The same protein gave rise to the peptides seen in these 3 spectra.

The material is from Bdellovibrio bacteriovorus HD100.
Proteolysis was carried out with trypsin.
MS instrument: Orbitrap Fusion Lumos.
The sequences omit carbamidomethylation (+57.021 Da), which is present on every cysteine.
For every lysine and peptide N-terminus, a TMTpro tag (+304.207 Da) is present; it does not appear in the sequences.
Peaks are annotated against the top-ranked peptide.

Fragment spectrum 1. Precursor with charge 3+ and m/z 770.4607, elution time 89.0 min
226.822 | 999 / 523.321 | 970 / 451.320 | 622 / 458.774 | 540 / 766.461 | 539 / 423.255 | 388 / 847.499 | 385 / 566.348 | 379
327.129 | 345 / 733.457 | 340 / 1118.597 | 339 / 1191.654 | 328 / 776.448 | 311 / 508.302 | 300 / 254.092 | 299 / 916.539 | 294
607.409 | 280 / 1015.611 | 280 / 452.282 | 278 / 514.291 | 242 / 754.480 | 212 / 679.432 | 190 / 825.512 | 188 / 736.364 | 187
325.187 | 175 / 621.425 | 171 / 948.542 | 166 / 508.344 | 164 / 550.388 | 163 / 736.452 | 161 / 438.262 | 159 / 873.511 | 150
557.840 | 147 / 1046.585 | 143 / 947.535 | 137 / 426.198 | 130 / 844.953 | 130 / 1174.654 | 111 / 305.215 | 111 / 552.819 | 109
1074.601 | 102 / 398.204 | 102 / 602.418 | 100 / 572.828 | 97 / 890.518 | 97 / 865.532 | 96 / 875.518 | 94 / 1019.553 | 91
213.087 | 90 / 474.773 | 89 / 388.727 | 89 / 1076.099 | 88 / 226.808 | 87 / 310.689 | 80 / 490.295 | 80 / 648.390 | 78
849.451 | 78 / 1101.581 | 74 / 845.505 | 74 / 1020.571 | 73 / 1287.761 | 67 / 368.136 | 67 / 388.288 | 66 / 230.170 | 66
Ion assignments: 451.320 (y1) | 550.388 (y2) | 607.409 (y3) | 754.480 (y4) | 825.512 (y5) | 602.418 (b3) | 845.505 (b5) | 916.539 (b6) | 1015.611 (b7) | 305.215 (intact tag)
Suggested sequence: VVVNEAVVEQIAFGVK
Confidence: near certain
Likely interfering peptide: TLEELGVGALFHDIGK (3+, m/z 769.78): 508.344 (y2) | 621.425 (y3) | 648.390 (b3) | 736.452 (y4) | 873.511 (y5) | 890.518 (b5) | 947.535 (b6)

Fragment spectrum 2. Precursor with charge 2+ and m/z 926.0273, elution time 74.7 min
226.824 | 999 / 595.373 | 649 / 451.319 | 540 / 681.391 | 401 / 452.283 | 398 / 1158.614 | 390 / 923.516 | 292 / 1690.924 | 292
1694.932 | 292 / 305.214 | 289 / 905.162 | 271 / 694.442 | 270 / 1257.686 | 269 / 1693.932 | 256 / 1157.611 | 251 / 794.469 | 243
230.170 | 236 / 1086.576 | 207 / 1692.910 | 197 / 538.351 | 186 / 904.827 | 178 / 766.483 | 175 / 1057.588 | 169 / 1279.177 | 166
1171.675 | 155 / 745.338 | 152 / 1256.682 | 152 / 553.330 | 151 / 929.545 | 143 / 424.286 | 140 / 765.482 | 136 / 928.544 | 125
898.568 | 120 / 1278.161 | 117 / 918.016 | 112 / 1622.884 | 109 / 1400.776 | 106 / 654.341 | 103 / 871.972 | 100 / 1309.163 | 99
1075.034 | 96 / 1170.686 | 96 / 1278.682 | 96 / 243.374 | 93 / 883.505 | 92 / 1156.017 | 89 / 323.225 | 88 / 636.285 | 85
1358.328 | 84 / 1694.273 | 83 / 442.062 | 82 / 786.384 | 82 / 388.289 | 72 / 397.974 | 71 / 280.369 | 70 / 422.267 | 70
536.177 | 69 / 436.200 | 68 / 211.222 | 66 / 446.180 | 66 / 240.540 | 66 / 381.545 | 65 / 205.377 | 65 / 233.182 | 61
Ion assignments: 451.319 (y1) | 538.351 (y2) | 595.373 (y3) | 694.442 (y4) | 765.482 (y5) | 928.544 (y6) | 1057.588 (y7) | 452.283 (b1) | 553.330 (b2) | 681.391 (b3) | 794.469 (b4) | 923.516 (b5) | 1086.576 (b6) | 1157.611 (b7) | 1256.682 (b8) | 424.286 (a1) | 305.214 (intact tag) | 929.545 (y6+i)
Suggested sequence: FTQIEYAVGSK
Confidence: near certain

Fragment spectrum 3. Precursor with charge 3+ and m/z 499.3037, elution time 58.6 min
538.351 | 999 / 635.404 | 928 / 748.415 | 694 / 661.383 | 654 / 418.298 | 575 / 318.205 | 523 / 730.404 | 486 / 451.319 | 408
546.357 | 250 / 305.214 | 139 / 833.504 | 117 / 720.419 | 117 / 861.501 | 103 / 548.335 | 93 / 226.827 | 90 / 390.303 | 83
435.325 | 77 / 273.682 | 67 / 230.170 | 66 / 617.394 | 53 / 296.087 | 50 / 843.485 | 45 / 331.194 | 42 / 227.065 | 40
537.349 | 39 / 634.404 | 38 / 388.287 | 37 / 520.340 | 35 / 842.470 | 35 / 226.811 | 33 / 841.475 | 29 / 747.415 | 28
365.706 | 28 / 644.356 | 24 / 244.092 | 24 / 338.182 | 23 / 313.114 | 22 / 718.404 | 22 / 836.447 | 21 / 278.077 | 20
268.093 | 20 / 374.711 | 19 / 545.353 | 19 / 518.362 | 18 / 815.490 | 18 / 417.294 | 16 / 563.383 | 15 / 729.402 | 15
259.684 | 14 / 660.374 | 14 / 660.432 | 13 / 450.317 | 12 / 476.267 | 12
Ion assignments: 451.319 (y1) | 538.351 (y2) | 635.404 (y3) | 318.205 (y3^2) | 418.298 (b1) | 546.357 (b2) | 661.383 (b3) | 748.415 (b4) | 861.501 (b5) | 520.340 (y2-H2O) | 617.394 (y3-H2O) | 644.356 (b3-NH3) | 730.404 (b4-H2O) | 843.485 (b5-H2O) | 390.303 (a1) | 518.362 (a2) | 720.419 (a4) | 833.504 (a5) | 244.092 (internal QD) | 305.214 (intact tag)
Suggested sequence: LQDSLPSK
Confidence: near certain

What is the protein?
TIGR03545 family protein (Bd2946, Q6MJ40).

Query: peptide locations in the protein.
VVVNEAVVEQIAFGVK (112-127), LQDSLPSK (186-193), FTQIEYAVGSK (499-509).

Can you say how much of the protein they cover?
5% coverage, from 35 of 651 residues.